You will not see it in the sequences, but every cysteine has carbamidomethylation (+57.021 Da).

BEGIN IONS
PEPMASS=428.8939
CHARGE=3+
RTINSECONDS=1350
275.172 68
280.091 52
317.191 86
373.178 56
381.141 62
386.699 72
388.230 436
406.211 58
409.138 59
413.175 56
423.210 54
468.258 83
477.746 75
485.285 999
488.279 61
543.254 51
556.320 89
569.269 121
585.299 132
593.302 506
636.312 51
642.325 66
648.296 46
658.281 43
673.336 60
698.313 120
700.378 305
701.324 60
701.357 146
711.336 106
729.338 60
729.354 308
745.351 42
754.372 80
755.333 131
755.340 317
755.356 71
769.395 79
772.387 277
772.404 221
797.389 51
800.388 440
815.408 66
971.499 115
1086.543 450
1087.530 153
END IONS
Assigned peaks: 317.191 = y3 +AAR; 388.230 = y4 +A; 485.285 = y5 +P; 556.320 = y6 +A; 700.378 = y8 +GS; 815.408 = y9 +N(+0.98); 971.499 = y10 +R; 1086.543 = y11 +D; 593.302 = y12^2 +V; 585.299 = b5; 642.325 = b6 +G; 729.354 = b7 +S; 800.388 = b8 +A; 468.258 = y5-NH3; 797.389 = y9-H2O; 477.746 = y10-NH3^2; 711.336 = b7-H2O; 701.357 = a7; 423.210 = precursor-NH3^3
Likeliest peptide: VVDRN(+0.98)GSAPAAAR (prob. 98%)
Elemental formula: C52H89N19O19; Calculated monoisotopic mass: 1283.6582 Da; Precursor mass error: +1.3 ppm; Cleavages seen: 10 of 12; Measured neutral mass: 1283.660 Da; Stretches of unproven order: A11-R13

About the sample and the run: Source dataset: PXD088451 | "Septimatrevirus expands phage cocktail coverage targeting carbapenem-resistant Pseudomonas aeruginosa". Proteins extracted in SDT buffer at 95°C, FASP digestion with trypsin, peptides extracted with formic acid/acetonitrile into PEG-preloaded vials; nanoLC (RSLC, 2-column, 108 min) DDA on timsTOF HT. Digestion of the proteins employed trypsin. Acquisition was done on timsTOF HT.